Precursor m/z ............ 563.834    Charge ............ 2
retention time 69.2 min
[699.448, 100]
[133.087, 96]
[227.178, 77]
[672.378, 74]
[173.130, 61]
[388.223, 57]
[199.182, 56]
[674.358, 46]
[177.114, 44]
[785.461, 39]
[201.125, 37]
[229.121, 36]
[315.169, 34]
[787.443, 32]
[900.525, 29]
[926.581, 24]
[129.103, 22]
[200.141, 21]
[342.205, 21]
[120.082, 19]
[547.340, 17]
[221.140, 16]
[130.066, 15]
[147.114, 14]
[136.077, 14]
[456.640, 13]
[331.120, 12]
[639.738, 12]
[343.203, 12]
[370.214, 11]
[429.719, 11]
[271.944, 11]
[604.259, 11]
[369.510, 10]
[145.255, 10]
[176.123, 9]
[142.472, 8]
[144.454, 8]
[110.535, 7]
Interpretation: LDLLGNLPGSK (prob. 0.99)
Mods: none | Calculated monoisotopic mass: 1125.6394 Da | Explained intensity: 27% | Bond coverage: 5 of 10 | Protein: Proliferation marker protein Ki-67 (MKI67, P46013) | Organism: Homo sapiens | Order taken from the database: L1-D2, G5-L7, P8-S10
Peak labels:
ion	m/z
y1-H2O	129.103
y1	147.114
a2	201.125
b2	229.121
b3	342.205
y4-H2O	370.214
y4	388.223
y7	672.378
y8	785.461

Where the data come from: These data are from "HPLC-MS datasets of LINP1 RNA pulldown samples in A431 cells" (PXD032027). Organism(s): Homo sapiens. Conditions of this sample: strain: A431; extract: RNA pulldown, in-gel tryptic digest. Cleavage enzyme: trypsin. Which instrument and fragmentation? Orbitrap Fusion and HCD.